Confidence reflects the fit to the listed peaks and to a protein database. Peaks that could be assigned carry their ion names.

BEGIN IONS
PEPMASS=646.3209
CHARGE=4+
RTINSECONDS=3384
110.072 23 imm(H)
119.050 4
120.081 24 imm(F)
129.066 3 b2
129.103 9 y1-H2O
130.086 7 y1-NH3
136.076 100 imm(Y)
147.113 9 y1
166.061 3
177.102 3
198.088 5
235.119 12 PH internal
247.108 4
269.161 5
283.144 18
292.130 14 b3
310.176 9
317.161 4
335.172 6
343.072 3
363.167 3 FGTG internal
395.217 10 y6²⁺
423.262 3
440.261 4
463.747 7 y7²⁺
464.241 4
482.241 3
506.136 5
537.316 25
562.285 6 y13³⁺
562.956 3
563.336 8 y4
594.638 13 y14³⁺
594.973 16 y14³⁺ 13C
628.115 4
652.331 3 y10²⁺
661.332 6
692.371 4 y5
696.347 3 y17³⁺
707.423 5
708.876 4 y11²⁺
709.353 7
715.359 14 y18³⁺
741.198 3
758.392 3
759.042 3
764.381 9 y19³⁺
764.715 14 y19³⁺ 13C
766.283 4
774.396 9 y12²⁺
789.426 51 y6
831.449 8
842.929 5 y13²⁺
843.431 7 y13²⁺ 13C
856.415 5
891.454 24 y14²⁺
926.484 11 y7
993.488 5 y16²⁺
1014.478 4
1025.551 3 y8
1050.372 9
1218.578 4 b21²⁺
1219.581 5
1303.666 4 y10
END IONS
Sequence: GAYFGTGFPHMLFMVHPEYRPK
Assignment confidence: 99%
Modified residues: none
Molecular formula: C123H172N30O28S2
Monoisotopic mass: 2581.2399 Da
Precursor mass error: +5.7 ppm
Intensity explained: 71%
Protein match: Casein kinase II subunit beta (CSNK2B, P67870)
Location: 156-177
Neutral mass: 2581.254 Da
Order taken from the database: G1-A2, G7-F8, F13-M14, Y19-P21

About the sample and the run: The analysed material came from Homo sapiens. The peptide ions were fragmented by HCD.